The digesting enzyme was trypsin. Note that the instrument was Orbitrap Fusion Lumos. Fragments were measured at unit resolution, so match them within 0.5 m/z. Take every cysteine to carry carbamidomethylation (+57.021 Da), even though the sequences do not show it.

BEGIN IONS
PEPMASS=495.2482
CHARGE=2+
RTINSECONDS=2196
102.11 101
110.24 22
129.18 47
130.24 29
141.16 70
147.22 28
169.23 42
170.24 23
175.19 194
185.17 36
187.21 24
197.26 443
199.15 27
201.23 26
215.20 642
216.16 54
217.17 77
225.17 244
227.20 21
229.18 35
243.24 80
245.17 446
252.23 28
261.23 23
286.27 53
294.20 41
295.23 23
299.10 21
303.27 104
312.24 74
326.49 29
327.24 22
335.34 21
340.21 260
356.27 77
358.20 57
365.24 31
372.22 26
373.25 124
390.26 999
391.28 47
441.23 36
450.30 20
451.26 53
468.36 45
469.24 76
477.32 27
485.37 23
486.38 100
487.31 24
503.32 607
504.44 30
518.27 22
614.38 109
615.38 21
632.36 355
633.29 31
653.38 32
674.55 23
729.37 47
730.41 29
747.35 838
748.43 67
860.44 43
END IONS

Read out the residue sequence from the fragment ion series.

For precursor m/z 495.2482 and charge 2+: neutral mass 988.482 Da.

y series read C-terminus first; origin at water plus a proton (19.018):
y1 175.19: +156.17 = R
y2 303.27: +128.08 = K/Q
y3 390.26: +86.99 = S
y4 503.32: +113.06 = L/I
y5 632.36: +129.04 = E
y6 747.35: +114.99 = D
y7 860.44: +113.09 = L/I
Beyond the last y ion, up to the whole peptide (MH+): 129.05 = E

b-ion ladder, read starting at the N-terminus, from a single proton (1.007):
b2 243.24: +242.23 = possibly E + L/I, or K/Q + N
b3 358.20: +114.96 = D

ELDEISQR matches; calculated mass 988.483 Da. The mass differences alone cannot distinguish L from I or K from Q.

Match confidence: near certain, 99%
Peak annotations: 390.26 is y3, 747.35 is y6, 215.20 is a2, 503.32 is y4, 632.36 is y5, 340.21 is b3-H2O, 225.17 is b2-H2O, 175.19 is y1, 373.25 is y3-NH3, 614.38 is y5-H2O, 303.27 is y2, 102.11 is a1, 486.38 is precursor-H2O(2+), 243.24 is b2, 469.24 is b4-H2O, 748.43 is y6 M+1, 358.20 is b3, 286.27 is y2-NH3, 391.28 is y3 M+1, 729.37 is y6-H2O, 860.44 is y7, 633.29 is y5 M+1, 504.44 is y4 M+1, 252.23 is y4(2+), 372.22 is y3-H2O, 485.37 is y4-H2O